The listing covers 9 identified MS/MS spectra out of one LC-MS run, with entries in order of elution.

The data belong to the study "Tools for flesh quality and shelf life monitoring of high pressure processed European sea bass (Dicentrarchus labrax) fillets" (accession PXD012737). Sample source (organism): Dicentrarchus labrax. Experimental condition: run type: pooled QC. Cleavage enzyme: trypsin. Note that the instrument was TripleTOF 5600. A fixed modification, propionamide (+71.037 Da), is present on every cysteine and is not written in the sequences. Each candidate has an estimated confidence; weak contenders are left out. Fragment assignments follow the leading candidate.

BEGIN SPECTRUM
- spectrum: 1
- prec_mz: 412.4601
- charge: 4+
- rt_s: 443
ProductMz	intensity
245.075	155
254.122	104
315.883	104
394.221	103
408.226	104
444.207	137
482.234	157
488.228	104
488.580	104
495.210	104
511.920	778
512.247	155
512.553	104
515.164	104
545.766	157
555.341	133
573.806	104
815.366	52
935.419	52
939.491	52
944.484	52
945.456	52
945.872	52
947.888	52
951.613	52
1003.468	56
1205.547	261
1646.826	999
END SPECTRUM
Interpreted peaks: y8++ (545.766), y9 +D (1205.547), y11+++ +EK (488.228), y12+++ +A (511.920), b7 (815.366), y4-NH3 (555.341), internal AEKD (444.207)
Best candidate: LAEKDEEMEQIRR (prob. 90%)
Molecular formula: C67H115N21O25S | Monoisotopic mass: 1645.8094 Da | Error: +1.2 ppm | Explained intensity: 36%

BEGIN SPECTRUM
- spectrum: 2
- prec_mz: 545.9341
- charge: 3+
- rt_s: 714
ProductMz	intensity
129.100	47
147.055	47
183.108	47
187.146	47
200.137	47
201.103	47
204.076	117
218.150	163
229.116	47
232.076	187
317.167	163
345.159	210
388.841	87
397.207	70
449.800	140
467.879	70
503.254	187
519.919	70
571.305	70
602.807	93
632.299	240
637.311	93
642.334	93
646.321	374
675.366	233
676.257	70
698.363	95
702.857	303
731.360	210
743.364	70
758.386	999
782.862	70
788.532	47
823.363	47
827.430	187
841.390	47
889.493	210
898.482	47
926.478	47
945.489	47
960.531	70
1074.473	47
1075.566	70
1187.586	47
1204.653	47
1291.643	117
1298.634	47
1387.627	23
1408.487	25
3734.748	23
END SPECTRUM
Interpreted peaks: y2 +AK (218.150), y6 (675.366), y8 +TI (889.493), y9 +A (960.531), y10 +D (1075.566), y11++ +E (602.807), y12 +S (1291.643), y12++ (646.321), y13++ +I (702.857), b2 +CG (232.076), b3 +I (345.159), b6 +SED (676.257), y1-H2O (129.100), y2-H2O (200.137), y11-NH3 (1187.586), y12-H2O++ (637.311), a2 (204.076), a3 (317.167)
Best candidate: CGISEDATIAKEEAK (prob. 99%)
Molecular formula: C67H114N18O27S | Monoisotopic mass: 1634.7822 Da | Error: -1.0 ppm | Explained intensity: 44%

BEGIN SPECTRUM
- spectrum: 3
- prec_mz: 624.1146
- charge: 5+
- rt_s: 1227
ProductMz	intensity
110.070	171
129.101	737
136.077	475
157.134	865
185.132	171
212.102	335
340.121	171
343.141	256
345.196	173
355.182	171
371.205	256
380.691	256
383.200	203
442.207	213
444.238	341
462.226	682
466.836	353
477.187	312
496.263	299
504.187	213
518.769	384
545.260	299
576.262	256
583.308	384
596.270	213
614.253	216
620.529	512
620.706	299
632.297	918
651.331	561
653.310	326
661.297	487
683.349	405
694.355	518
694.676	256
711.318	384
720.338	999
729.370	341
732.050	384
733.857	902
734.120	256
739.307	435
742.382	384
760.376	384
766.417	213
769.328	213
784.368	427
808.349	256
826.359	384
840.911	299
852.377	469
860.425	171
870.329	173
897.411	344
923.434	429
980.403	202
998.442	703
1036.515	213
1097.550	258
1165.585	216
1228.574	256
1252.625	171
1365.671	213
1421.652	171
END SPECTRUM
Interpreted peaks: y3 +SHK (371.205), y4 +C (545.260), y6 +HS (769.328), y7 +G (826.359), y8 +A (897.411), y9 +T (998.442), y11 +MV (1228.574), y13++ +PN (720.338), y14++ +K (784.368), y15++ +L (840.911), y18+++ +GTL (651.331), y19+++ +E (694.355), y20++ +L (1097.550), y20+++ (732.050), y24++ (1365.671), b2 +AL (185.132), b6 (661.297), b7 +V (760.376), b7++ (380.691), b8 +Y (923.434), b8++ (462.226), b9 +L (1036.515), b9++ (518.769), b10 +E (1165.585), y1-H2O (129.101), y7-H2O (808.349), y13-H2O (1421.652), y13-H2O++ (711.318), b12-H2O++ (653.310), a2 (157.134), precursor-NH3^5 (620.706), internal PN (212.102), internal PNM (343.141), internal SDHH (477.187), imm H (110.070), imm Y (136.077)
Best candidate: ALSDHHVYLEGTLLKPNMVTAGHSCSHK (prob. 99%)
Molecular formula: C135H214N40O41S2 | Monoisotopic mass: 3115.5332 Da | Error: +1.1 ppm | Explained intensity: 61%

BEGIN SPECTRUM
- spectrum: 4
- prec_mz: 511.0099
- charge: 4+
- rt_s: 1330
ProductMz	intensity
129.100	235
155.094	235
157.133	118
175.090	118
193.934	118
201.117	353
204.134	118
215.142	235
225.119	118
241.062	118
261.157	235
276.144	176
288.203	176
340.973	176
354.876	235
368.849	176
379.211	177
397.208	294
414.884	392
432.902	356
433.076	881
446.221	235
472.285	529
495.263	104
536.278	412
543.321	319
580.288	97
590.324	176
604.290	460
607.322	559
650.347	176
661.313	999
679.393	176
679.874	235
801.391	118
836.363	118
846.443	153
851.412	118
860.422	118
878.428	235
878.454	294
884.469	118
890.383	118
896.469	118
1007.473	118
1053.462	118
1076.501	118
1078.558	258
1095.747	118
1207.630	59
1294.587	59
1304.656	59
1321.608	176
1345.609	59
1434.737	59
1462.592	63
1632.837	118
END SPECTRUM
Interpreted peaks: y2 +GK (204.134), y3 +G (261.157), y5 +M(+15.99)K (536.278), y6 +A (607.322), b5 (650.347), b7 +LD (878.454), b8 +E (1007.473), b10++ +AE (604.290), b11 +N (1321.608), b11++ (661.313), y5-CH4SO (472.285), y6-CH4SO (543.321), b7-H2O (860.422), internal LQH (379.211)
Best candidate: DLQHRLDEAENLAM(+15.99)KGGK (prob. 99%)
Molecular formula: C84H141N27O30S | Monoisotopic mass: 2040.0058 Da | Error: +2.3 ppm | Explained intensity: 38%

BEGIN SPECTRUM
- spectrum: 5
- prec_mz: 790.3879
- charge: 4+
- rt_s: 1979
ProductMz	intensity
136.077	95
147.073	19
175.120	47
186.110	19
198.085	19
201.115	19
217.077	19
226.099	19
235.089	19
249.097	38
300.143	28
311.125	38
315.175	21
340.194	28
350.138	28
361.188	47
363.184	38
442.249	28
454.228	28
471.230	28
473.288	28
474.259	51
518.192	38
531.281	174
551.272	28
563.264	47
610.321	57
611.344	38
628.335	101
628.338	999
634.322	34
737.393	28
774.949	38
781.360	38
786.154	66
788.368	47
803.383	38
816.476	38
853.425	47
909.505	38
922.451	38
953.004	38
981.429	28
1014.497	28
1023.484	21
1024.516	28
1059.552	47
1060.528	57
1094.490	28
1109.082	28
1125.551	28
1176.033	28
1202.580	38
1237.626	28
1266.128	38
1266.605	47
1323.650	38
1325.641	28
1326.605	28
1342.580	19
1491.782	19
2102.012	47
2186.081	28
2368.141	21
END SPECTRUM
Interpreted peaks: y1 +R (175.120), y3 +AD (361.188), y4 +I (474.259), y5 +G (531.281), y6 +P (628.338), b4 (518.192), b13++ (803.383), b19++ (1060.528), b21 +TM(+15.99) (2368.141), y6-H2O (610.321), b9-H2O (1125.551), b19-H2O (2102.012), b21-NH3++ (1176.033), internal TTM(+15.99) (350.138), internal PGIAD (454.228), imm Y (136.077)
Best candidate: CDIDIRKDLYANNVLSGGTTM(+15.99)YPGIADR (prob. 90%)
Molecular formula: C134H216N38O46S2 | Monoisotopic mass: 3157.5172 Da | Error: +1.7 ppm | Explained intensity: 53%

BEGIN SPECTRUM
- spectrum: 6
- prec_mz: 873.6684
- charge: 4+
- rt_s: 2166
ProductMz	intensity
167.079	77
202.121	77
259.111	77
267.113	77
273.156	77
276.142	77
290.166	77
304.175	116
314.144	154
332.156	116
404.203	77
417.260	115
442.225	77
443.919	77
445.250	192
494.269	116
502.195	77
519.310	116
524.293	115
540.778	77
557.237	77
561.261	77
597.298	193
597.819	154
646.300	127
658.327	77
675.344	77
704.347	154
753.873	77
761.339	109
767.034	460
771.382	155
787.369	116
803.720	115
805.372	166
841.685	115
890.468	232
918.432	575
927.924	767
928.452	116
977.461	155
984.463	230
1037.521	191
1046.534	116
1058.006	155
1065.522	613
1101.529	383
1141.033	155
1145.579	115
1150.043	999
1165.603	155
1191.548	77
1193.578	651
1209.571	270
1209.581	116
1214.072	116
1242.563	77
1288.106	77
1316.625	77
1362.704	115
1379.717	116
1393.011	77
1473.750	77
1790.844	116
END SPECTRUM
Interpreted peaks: y4 (494.269), y6 +YN (771.382), y10 (1209.571), y17++ (927.924), y18++ +I (984.463), y19++ +F (1058.006), y20++ +S (1101.529), y21++ +P (1150.043), y21+++ (767.034), y22++ +Q (1214.072), b2 +FR (304.175), b6 (805.372), b7 +L (918.432), b8 +F (1065.522), b9 +Q (1193.578), b9++ (597.298), y10-H2O (1191.548), y17-CH4SO (1790.844), y21-H2O++ (1141.033), b6-H2O (787.369), b12-H2O++ (753.873), b23-H2O++ (1316.625), internal PSFI (445.250), internal CPET (502.195)
Best candidate: FRCPETLFQPSFIGMESAGIHETAYNSIM(+15.99)K (prob. 90%)
Molecular formula: C155H235N39O47S3 | Monoisotopic mass: 3490.6360 Da | Error: +2.4 ppm | Explained intensity: 62%

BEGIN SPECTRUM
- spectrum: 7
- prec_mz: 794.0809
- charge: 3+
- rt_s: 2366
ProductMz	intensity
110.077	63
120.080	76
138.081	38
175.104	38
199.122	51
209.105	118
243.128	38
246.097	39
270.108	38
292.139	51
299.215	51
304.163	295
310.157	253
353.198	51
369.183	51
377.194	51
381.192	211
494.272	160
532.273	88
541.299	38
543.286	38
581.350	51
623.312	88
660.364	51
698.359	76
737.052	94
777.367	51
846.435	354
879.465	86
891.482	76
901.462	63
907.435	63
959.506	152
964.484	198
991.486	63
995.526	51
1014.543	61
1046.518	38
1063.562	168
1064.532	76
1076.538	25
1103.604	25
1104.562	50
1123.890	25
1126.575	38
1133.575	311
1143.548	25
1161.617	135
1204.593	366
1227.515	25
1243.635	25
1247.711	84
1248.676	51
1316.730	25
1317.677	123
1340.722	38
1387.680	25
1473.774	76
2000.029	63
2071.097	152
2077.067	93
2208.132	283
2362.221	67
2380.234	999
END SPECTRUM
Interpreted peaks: y2 +ER (304.163), y4 +LD (532.273), y5 +K (660.364), y7 +GE (846.435), y8 +I (959.506), y9 +C (1133.575), y10 +A (1204.593), y11 +I (1317.677), y13 +GV (1473.774), y16++ +NGL (879.465), y18 +LE (2000.029), y19 +A (2071.097), y20 +H (2208.132), y20++ (1104.562), b4 (381.192), b5 +L (494.272), b6 +E (623.312), b7++ +N (369.183), b10 +GLG (964.484), b11 +V (1063.562), b20 (2077.067), b3-H2O (292.139), b8-NH3 (777.367), b11-NH3 (1046.518), precursor (2380.234), internal AH (209.105)
Best candidate: TAHALENGLGVIACIGEKLDER (prob. 99%)
Molecular formula: C101H170N30O34S | Monoisotopic mass: 2379.2216 Da | Error: -0.3 ppm | Explained intensity: 69%

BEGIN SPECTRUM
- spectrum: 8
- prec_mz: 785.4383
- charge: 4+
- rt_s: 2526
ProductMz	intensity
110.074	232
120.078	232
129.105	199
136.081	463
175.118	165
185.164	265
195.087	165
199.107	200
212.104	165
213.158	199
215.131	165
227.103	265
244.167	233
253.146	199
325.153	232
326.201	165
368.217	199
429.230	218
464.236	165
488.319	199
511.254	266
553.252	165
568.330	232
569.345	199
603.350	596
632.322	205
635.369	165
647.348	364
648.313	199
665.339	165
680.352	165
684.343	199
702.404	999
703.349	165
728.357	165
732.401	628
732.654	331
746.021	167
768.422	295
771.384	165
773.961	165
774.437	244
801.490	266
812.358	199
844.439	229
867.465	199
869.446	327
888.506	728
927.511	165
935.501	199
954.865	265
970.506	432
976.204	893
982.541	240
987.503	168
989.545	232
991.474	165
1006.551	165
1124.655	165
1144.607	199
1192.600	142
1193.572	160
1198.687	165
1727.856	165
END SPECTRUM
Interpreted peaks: y1 +R (175.118), y4 +LTV (488.319), y5 +D (603.350), y6 +V (702.404), y7 +V (801.490), y8 +S (888.506), y11 +PNV (1198.687), y21++ (1144.607), y27+++ (976.204), y27++++ (732.401), b2 +VI (213.158), a2 (185.164), internal VDLT (429.230), imm F (120.078), y27++++ 13C (732.654)
Best candidate: VIPELNGKLTGM(+15.99)AFRVPTPNVSVVDLTVR (prob. 90%)
Molecular formula: C140H236N38O41S | Monoisotopic mass: 3137.7271 Da | Error: -1.0 ppm | Explained intensity: 37%

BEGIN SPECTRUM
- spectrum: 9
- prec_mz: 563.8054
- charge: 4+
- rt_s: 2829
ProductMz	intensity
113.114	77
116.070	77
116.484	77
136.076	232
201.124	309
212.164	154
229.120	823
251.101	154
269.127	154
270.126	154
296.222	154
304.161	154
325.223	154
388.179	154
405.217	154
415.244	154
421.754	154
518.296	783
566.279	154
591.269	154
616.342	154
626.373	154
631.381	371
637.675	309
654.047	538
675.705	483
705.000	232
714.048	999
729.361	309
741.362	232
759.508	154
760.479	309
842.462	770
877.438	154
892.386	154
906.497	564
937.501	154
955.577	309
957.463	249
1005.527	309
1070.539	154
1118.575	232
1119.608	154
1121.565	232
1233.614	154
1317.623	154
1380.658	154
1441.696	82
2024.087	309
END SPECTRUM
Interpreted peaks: y2 +ER (304.161), y4 +LT (518.296), y5 +I (631.381), y16+++ (637.675), y17 +L (2024.087), b2 +LD (229.120), b6 (626.373), b10 (1070.539), b11 +Y (1233.614), y3-NH3 (388.179), b9-H2O (937.501), a2 (201.124), imm Y (136.076)
Best candidate: LDLAGRDLTDYLM(+15.99)KILTER (prob. 99%)
Molecular formula: C98H166N26O32S | Monoisotopic mass: 2251.1882 Da | Error: +1.9 ppm | Explained intensity: 31%